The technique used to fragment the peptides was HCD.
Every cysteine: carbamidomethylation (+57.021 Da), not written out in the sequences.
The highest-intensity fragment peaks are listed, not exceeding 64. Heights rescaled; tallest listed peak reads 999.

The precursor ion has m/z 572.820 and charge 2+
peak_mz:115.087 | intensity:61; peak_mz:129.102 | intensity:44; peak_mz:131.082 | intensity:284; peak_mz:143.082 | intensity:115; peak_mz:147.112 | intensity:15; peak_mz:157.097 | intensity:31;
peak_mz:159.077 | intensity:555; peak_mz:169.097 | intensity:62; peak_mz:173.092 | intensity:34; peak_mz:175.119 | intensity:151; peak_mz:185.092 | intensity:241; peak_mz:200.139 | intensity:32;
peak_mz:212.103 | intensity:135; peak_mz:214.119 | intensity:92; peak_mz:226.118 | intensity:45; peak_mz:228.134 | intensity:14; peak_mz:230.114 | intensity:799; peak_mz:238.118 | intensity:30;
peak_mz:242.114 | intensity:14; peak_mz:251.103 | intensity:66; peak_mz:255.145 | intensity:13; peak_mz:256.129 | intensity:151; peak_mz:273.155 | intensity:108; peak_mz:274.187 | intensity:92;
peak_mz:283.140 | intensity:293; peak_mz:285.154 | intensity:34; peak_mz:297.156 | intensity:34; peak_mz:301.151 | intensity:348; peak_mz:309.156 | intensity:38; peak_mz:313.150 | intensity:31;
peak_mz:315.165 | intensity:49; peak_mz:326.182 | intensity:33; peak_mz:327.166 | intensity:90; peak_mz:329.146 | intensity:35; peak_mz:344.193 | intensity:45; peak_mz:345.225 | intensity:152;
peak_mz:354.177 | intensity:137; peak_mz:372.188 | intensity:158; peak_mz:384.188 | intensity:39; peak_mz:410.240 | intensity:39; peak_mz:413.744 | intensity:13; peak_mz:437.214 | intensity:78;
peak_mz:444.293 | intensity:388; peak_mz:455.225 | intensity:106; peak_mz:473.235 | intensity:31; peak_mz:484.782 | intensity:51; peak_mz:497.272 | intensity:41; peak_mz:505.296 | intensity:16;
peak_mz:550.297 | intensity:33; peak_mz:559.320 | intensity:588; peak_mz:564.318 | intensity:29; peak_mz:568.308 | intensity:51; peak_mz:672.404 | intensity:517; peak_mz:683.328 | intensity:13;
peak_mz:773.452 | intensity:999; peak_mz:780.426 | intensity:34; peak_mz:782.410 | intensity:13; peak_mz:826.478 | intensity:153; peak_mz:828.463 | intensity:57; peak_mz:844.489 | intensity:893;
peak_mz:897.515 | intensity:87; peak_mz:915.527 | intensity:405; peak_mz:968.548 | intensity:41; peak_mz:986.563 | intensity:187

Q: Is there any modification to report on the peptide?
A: No, there is none to report.

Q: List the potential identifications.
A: SAAAATLDVAVR - 99%

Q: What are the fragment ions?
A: 773.452 y7, 844.489 y8, 230.114 b3, 559.320 y5, 159.077 b2, 672.404 y6, 915.527 y9, 444.293 y4, 301.151 b4, 283.140 b4-H2O, 131.082 a2, 986.563 y10, 372.188 b5, 826.478 y8-H2O, 345.225 y3, 175.119 y1, 354.177 b5-H2O, 212.103 b3-H2O, 143.082 int AA, 273.155 a4, 455.225 b6-H2O, 214.119 int AAA, 274.187 y2, 897.515 y9-H2O, 115.087 int AA-CO, 484.782 y10-H2O^2, 568.308 b7-H2O, 315.165 int AAAT, 344.193 a5, 968.548 y10-H2O, 173.092 int AT, 285.154 int AAAA, 473.235 b6, 413.744 y8-H2O^2, 782.410 b9-H2O

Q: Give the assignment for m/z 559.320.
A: The peak at m/z 559.320 is assigned to y5, which represents the last 5 residues (DVAVR), charge 1+.

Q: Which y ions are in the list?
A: y1, y2, y3, y4, y5, y6, y7, y8, y9 and y10.